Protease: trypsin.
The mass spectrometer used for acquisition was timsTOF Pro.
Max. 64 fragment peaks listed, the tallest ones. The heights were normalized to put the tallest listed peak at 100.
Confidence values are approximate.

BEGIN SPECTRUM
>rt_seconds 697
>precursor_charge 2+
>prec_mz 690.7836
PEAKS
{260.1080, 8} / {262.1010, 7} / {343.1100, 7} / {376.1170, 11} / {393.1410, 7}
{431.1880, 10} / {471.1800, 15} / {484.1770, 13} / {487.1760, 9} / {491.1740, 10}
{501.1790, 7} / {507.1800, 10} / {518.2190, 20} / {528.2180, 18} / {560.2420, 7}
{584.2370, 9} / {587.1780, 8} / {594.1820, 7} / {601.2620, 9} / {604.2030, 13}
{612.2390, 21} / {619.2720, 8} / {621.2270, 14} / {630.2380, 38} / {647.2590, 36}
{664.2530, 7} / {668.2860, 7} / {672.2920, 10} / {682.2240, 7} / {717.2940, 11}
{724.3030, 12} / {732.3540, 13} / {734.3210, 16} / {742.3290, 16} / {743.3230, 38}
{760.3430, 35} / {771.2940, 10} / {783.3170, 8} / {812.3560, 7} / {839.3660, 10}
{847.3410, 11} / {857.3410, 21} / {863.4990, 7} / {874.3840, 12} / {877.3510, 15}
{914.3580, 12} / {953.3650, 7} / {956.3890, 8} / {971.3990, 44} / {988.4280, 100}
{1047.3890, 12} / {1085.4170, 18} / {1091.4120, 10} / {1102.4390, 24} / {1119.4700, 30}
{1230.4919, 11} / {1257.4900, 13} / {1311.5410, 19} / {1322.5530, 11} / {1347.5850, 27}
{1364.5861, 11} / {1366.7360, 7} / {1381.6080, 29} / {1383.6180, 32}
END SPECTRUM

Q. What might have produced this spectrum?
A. TSQNSELNNMQD (confident)

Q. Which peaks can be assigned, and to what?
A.
* 262.10 = y2
* 376.12 = y3-NH3
* 393.14 = y3
* 431.19 = b4
* 507.18 = y4
* 518.22 = b5
* 604.20 = y5-NH3
* 621.23 = y5
* 630.24 = b6-NH3
* 647.26 = b6
* 742.33 = b7-H2O
* 743.32 = b7-NH3
* 760.34 = b7
* 874.38 = b8
* 971.40 = b9-NH3
* 988.43 = b9
* 1047.39 = y9-NH3
* 1102.44 = b10-NH3
* 1119.47 = b10
* 1230.49 = b11-NH3

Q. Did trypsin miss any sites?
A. Zero missed sites.

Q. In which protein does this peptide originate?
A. Keratin, type II cytoskeletal 2 epidermal (KRT2, P35908, Homo sapiens), residues 248 to 259.

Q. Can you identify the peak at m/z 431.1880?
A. The signal at m/z 431.1880 corresponds to b4, namely the first 4 residues (TSQN), charge 1+.